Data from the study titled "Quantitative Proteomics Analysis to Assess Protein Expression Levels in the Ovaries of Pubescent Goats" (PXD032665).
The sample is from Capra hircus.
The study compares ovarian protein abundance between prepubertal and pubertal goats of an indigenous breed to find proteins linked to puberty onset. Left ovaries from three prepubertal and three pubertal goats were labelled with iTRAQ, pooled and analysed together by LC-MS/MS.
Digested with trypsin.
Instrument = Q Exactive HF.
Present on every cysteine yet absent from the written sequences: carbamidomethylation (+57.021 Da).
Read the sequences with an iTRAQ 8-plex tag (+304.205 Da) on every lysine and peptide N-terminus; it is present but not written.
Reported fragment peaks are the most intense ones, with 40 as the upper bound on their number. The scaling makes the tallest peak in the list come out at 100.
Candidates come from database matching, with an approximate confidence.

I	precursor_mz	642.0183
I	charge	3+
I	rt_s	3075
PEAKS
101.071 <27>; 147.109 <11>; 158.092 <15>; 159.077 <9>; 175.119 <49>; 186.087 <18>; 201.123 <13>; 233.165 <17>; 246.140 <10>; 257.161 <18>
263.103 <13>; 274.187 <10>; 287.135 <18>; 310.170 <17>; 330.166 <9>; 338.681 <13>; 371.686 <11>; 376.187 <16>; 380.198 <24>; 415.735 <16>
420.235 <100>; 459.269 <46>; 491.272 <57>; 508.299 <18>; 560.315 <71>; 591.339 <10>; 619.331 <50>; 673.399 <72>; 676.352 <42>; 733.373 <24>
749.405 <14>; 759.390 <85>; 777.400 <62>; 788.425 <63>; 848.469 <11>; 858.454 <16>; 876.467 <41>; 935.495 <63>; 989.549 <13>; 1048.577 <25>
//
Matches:
1. DAQGTVLFDITGQVR 0.99
PTMs: only the fixed ones; Elemental formula: C77[13C]7H138N23[15N]O27; Precursor mass error: -2.0 ppm; Explained intensity: 86%; Bonds covered: 13 of 14; Species: Capra hircus; Order taken from the database: G12-Q13
Fragment ions:
- b1, 420.235
- b5-H2O, 759.390
- y6, 673.399
- y5, 560.315
- y8, 935.495
- y7, 788.425
- b5, 777.400
- b2, 491.272
- b3, 619.331
- y1, 175.119
- y4, 459.269
- b4, 676.352
- b6, 876.467
- Imm-Q, 101.071
- y9, 1048.577
- int. QG, 186.087
- y2-NH3, 257.161
- int. QGT, 287.135
- int. LFD, 376.187
- b6-H2O, 858.454
- y1-NH3, 158.092
- a5, 749.405
- int. FD, 263.103
- b7, 989.549
- int. TV, 201.123
- a3, 591.339
- y2, 274.187
- int. GT, 159.077
- int. DIT, 330.166